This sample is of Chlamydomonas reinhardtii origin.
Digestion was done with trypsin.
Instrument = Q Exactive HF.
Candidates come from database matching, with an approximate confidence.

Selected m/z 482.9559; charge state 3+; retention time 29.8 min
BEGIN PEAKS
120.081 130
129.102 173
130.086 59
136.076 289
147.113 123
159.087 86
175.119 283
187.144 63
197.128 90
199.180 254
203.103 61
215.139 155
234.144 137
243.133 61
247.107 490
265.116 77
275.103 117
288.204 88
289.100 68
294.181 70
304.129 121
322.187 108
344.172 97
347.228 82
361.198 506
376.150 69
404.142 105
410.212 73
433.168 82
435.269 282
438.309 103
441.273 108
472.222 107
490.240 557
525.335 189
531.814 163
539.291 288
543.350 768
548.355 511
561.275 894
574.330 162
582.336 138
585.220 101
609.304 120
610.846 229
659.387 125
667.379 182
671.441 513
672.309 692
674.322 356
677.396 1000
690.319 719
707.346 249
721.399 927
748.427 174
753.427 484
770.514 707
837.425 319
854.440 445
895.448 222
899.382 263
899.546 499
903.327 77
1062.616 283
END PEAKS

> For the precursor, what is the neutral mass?
In daltons, 1445.846, from (m/z − 1.00728) × 3.

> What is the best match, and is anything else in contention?
LLGTYEVKPVLSK
Confidence: almost certain, 99%

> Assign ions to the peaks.
129.10 y1-H2O, 130.09 y1-NH3, 136.08 imm Y, 147.11 y1, 199.18 a2, 215.14 y4-NH3^2, 234.14 y2, 347.23 y3, 438.31 int KPVL, 441.27 y8-H2O^2, 525.34 y5-H2O, 531.81 y9^2, 543.35 y5, 582.34 y10^2, 610.85 y11^2, 667.38 y12^2, 671.44 y6, 770.51 y7, 899.55 y8, 1062.62 y9

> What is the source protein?
Uncharacterized protein (CHLRE_05g237050v5, A0A2K3DSZ0), residues 175 to 187.

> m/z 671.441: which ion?
m/z 671.441 is y6: the last 6 residues (KPVLSK), charge 1+.